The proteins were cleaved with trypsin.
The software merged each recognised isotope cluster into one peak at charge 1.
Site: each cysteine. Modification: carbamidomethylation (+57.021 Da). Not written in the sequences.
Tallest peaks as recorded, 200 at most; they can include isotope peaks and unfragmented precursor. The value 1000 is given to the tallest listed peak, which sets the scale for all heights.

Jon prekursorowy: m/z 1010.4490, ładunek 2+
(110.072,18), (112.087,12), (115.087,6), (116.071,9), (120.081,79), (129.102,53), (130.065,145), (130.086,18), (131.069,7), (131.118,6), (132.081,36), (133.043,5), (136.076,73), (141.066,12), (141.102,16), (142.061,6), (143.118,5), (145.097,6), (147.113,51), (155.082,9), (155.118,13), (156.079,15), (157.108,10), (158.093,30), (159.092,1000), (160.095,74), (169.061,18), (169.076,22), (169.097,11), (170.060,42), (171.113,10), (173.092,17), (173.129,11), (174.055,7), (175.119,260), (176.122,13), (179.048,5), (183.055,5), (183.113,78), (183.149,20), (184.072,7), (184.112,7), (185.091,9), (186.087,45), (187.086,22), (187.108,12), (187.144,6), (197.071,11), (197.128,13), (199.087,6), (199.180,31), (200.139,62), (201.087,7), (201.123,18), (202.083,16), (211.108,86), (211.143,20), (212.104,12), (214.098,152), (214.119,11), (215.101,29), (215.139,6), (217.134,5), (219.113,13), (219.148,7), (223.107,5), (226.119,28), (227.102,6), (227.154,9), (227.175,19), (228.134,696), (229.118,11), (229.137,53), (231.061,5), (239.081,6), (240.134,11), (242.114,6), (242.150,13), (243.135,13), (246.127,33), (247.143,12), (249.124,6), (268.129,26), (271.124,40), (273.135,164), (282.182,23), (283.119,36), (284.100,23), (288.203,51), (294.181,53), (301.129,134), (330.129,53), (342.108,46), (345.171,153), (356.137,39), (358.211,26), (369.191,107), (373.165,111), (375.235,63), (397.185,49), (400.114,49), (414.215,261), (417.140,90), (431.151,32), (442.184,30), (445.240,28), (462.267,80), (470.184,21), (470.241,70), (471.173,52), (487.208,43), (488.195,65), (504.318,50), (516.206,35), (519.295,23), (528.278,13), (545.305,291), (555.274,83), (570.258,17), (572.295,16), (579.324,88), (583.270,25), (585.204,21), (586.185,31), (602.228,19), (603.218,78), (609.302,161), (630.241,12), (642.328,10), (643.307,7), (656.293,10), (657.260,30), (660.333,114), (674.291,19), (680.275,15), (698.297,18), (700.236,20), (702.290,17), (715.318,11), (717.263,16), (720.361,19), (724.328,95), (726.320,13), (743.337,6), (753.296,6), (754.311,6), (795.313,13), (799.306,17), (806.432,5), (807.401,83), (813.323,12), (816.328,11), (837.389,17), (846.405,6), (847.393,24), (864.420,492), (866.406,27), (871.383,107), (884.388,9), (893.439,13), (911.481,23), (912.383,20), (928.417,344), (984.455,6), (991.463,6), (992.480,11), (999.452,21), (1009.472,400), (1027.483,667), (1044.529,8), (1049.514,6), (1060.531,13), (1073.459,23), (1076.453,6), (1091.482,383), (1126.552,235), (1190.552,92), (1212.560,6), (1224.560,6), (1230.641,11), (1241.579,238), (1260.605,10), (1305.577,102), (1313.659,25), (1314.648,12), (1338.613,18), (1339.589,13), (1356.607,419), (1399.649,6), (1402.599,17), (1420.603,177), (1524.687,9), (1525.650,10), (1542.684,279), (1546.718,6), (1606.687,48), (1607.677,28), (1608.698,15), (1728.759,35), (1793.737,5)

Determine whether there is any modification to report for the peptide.
Yes - oxidation on M12.

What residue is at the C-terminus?
Arginine (R)

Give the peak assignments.
y1	175.119
y2	288.203
y3	375.235
y4	462.267
y5	609.302
y6	724.328
y8	928.417
y9	1091.482
y10	1190.552
y11	1305.577
y12	1420.603
y13	1606.687
b2	228.134
b3	414.215
b5	715.318
y1-H2O	157.108
y1-NH3	158.093
y3-NH3	358.211
y4-NH3	445.240
y5-CH4SO	545.305
y6-CH4SO	660.333
y7-CH4SO	807.401
y8-CH4SO	864.420
y9-CH4SO	1027.483
y10-CH4SO	1126.552
y11-CH4SO	1241.579
y12-CH4SO	1356.607
y12-H2O	1402.599
y12-NH3^2	702.290
y13-CH4SO	1542.684
y14-CH4SO	1728.759
b2-NH3	211.108
b3-NH3	397.185
b4-NH3	583.270
b5-NH3	698.297
b6-NH3	813.323
b7-NH3	912.383
a2	200.139
int SI-CO	173.129
int SI-H2O	183.113
int DV-CO	187.108
int SI	201.123
int DV	215.101
int DD	231.061
int NW-CO	273.135
int NW	301.129
int DDV	330.129
int WW-CO	345.171
int WW	373.165
int WDD	417.140
int NWW	487.208
int WWD	488.195
int WDDV	516.206
int WWDD	603.218
imm. R-NH3	112.087
imm. F	120.081
imm. Y	136.076
imm. W	159.092
imm. W+i	160.095
y1+i	176.122
b2+i	229.137

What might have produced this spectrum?
INWWDDVYGFDM(ox)SSIR
Confidence in the match: 99%

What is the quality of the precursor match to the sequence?
Theory gives m/z 1010.4489; the error is then +0.1 ppm.